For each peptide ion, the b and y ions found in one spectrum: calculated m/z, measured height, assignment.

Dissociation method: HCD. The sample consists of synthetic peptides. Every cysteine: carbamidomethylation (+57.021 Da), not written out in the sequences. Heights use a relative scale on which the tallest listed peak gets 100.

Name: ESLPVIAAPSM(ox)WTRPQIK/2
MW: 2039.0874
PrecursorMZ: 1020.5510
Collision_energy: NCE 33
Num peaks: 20
147.113 7 y1
217.082 9 b2
330.166 13 b3
427.219 11 b4
485.308 12 y4
526.287 12 b5
630.332 12 y10++
641.409 8 y5
701.369 6 y12++
742.457 5 y6
757.911 9 y13++
855.972 23 y15++
928.536 7 y7
1162.604 7 y9
1259.656 100 y10
1330.694 46 y11
1401.731 63 y12
1514.815 21 y13
1613.883 9 y14
1710.936 9 y15

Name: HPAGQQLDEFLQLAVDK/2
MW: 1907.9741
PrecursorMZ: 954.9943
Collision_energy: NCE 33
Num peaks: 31
147.113 28 y1
235.119 100 b2
262.140 46 y2
306.156 7 b3
361.208 27 y3
432.245 35 y4
488.728 9 b9++
491.236 4 b5
545.329 16 y5
562.262 21 b10++
618.804 10 b11++
619.295 8 b6
673.388 11 y6
682.833 9 b12++
732.379 9 b7
739.375 6 b13++
786.472 6 y7
847.406 8 b8
886.465 22 y16++
933.540 9 y8
976.448 24 b9
1062.583 11 y9
1123.517 31 b10
1177.610 13 y10
1236.601 15 b11
1290.694 7 y11
1364.659 19 b12
1418.753 6 y12
1548.781 4 b14
1603.833 13 y14
1674.870 14 y15

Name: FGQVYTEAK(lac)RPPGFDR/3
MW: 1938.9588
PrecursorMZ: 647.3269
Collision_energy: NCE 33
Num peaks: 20
175.119 20 y1
205.097 9 b2
290.146 1 y2
333.156 27 b3
344.674 1 y6++
422.725 3 y7++
432.224 3 b4
437.214 2 y3
494.236 1 y4
522.783 3 y8++
548.769 1 b9++
558.301 14 y9++
591.289 1 y5
622.823 12 y10++
673.347 38 y11++
688.341 15 y6
754.878 100 y12++
804.412 56 y13++
868.442 8 y14++
896.952 30 y15++

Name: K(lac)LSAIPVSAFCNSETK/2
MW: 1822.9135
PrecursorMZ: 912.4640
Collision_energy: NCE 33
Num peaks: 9
147.113 7 y1
248.160 5 y2
314.207 100 b2
401.239 75 b3
464.235 8 y4
472.277 90 b4
578.278 19 y5
585.361 15 b5
676.829 2 y12++

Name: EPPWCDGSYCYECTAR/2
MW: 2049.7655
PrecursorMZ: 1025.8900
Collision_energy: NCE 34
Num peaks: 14
175.119 89 y1
227.103 30 b2
246.156 41 y2
347.204 22 y3
507.234 74 y4
636.277 42 y5
799.340 40 y6
959.371 65 y7
961.369 42 y15++
1122.434 49 y8
1266.488 100 y10
1381.515 72 y11
1541.545 30 y12
1544.546 39 b12

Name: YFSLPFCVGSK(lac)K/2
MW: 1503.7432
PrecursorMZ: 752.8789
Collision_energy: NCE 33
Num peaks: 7
147.113 8 y1
311.139 100 b2
347.229 18 y2
398.171 86 b3
434.261 17 y3
491.282 56 y4
590.351 33 y5

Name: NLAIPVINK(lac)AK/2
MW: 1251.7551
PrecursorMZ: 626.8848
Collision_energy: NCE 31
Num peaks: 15
147.113 18 y1
218.150 4 y2
228.134 86 b2
299.171 84 b3
412.255 7 b4
418.266 5 y3
421.261 5 y7++
477.803 1 y8++
509.308 1 b5
532.309 13 y4
645.393 10 y5
744.461 7 y6
841.514 100 y7
954.598 10 y8
1025.635 11 y9

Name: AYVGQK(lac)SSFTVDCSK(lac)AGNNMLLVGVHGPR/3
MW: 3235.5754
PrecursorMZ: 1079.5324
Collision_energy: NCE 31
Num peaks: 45
175.119 7 y1
233.630 1 y4++
235.108 100 b2
272.172 22 y2
311.675 3 y6++
329.193 35 y3
334.176 18 b3
360.190 1 b6++
361.209 3 y7++
391.198 5 b4
417.751 3 y8++
466.252 36 y4
519.256 5 b5
565.320 8 y5
596.835 1 y11++
622.342 55 y6
682.367 12 y13++
717.885 7 y14++
719.372 11 b6
721.410 23 y7
758.343 2 b13++
801.859 2 b14++
806.404 9 b7
817.943 6 y15++
834.494 28 y8
861.459 4 y16++
893.436 5 b8
901.917 1 b15++
947.578 17 y9
998.988 1 y18++
1022.968 1 b18++
1040.505 5 b9
1078.619 15 y10
1099.046 8 y20++
1145.509 1 b20++
1192.662 11 y11
1216.096 1 y22++
1240.621 2 b11
1258.593 2 b22++
1306.705 2 y12
1363.726 15 y13
1434.763 11 y14
1452.211 1 y26++
1634.880 4 y15
1721.911 2 y16

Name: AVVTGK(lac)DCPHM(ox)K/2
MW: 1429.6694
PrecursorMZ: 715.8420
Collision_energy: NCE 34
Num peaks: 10
147.113 10 y1
171.113 100 b2
270.181 29 b3
294.148 24 y2
371.229 12 b4
431.207 16 y3
528.260 38 y4
530.731 9 y8++
1060.455 12 y8
1137.536 4 b10

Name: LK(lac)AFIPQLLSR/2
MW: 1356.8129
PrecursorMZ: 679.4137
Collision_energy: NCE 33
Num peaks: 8
175.119 21 y1
314.207 34 b2
385.245 25 b3
532.313 7 b4
713.430 76 y6
826.515 17 y7
973.583 31 y8
1044.620 100 y9

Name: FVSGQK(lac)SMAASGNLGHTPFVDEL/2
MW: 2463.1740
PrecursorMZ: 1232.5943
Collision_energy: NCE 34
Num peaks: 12
247.144 64 b2
334.176 31 b3
519.256 22 b5
621.312 19 y11++
669.311 13 b13++
719.361 100 y6
719.372 100 b6
1014.489 32 y9
1298.638 28 y12
1385.670 34 y13
1456.707 16 y14
1527.744 26 y15

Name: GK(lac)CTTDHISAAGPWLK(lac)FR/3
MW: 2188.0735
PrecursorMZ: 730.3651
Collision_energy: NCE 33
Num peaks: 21
175.119 30 y1
258.145 69 b2
322.187 22 y2
459.763 37 y6++
488.274 5 y7++
522.303 50 y3
635.388 79 y4
727.899 10 y12++
821.467 47 y5
872.357 13 b7
886.460 6 y15++
918.520 69 y6
975.541 78 y7
1046.578 44 y8
1072.473 4 b9
1117.615 30 y9
1204.647 100 y10
1271.568 18 b12
1317.731 24 y11
1454.790 4 y12
1569.817 4 y13

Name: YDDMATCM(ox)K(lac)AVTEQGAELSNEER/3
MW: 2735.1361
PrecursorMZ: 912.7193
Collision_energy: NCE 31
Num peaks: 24
175.119 73 y1
274.127 12 y4++
279.098 13 b2
304.162 15 y2
394.124 49 b3
433.204 7 y3
547.247 26 y4
566.765 7 y10++
596.202 16 b5
602.720 10 b9++
634.279 30 y5
681.810 6 y12++
731.344 5 y13++
747.363 75 y6
876.406 3 y7
947.443 14 y8
1004.464 100 y9
1106.496 21 y19++
1132.523 64 y10
1261.566 23 y11
1287.044 5 y22++
1362.613 50 y12
1461.682 32 y13
1532.719 8 y14

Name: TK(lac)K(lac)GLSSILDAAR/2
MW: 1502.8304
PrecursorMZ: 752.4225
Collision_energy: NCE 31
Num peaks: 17
175.119 100 y1
246.156 5 y2
302.171 30 b2
317.193 14 y3
432.220 6 y4
502.287 23 b3
545.304 13 y5
601.841 1 y11++
658.388 15 y6
701.899 2 y12++
745.420 28 y7
832.452 23 y8
945.536 7 y9
1002.558 46 y10
1202.674 45 y11
1258.689 1 b11
1329.726 2 b12